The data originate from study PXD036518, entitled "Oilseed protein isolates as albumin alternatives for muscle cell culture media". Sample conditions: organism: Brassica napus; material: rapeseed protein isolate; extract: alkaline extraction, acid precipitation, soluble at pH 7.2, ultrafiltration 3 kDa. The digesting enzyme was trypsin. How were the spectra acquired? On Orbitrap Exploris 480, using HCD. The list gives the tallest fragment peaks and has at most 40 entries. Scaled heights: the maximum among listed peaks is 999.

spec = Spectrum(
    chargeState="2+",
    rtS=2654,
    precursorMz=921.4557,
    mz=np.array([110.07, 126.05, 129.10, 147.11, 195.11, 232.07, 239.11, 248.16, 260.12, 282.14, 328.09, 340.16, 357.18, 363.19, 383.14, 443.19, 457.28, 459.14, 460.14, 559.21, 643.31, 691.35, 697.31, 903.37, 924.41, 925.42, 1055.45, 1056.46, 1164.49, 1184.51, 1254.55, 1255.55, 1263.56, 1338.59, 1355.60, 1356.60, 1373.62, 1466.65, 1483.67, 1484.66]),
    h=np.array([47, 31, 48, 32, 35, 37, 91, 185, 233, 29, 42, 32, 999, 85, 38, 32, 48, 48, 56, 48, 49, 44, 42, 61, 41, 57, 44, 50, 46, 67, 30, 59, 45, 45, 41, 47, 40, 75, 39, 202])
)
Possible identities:
1. THTWSIETGSGDLPNVK (prob. 90%)
Intensity explained: 10%; Cleavages seen: 4 of 16; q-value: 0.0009
Marked peaks: 147.11 [y1], 457.28 [y4], 239.11 [b2], 340.16 [b3], 129.10 [y1-H2O], 1254.55 [b12-H2O], 110.07 [immonium H]